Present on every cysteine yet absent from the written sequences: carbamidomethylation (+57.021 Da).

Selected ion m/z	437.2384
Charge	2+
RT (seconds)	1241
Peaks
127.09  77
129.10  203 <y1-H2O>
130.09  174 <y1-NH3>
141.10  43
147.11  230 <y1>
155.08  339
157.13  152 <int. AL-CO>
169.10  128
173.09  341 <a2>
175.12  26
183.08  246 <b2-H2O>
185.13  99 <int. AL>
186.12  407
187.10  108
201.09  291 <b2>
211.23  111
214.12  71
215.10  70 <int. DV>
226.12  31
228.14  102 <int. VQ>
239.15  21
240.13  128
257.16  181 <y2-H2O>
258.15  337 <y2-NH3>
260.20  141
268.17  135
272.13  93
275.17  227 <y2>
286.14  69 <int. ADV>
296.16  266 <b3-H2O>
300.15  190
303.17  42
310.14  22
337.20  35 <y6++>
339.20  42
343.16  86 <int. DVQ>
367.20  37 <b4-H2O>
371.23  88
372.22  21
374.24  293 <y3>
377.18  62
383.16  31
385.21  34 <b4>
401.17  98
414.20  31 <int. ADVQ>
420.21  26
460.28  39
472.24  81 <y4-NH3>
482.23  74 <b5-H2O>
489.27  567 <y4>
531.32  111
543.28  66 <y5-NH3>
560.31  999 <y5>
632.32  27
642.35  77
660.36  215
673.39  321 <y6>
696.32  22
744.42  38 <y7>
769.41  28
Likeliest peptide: EALADVQK [high, 99%]
Elemental formula: C37H64N10O14 | Calculated mass: 872.4603 Da | Cleavages seen: 7 of 7 | Protein match: TPR domain protein (BruAb1_0425, Q57EW3) | Position in protein: 166-173 | Organism: Brucella abortus | Precursor neutral mass: 872.462 Da | Stretches of unproven order: none

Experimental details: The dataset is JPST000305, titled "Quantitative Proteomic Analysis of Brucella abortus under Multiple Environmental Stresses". The sample under study is from Brucella abortus. Conditions of this sample: strain: 104-M; material: cells. The protease used was trypsin. Acquisition instrument: Q Exactive.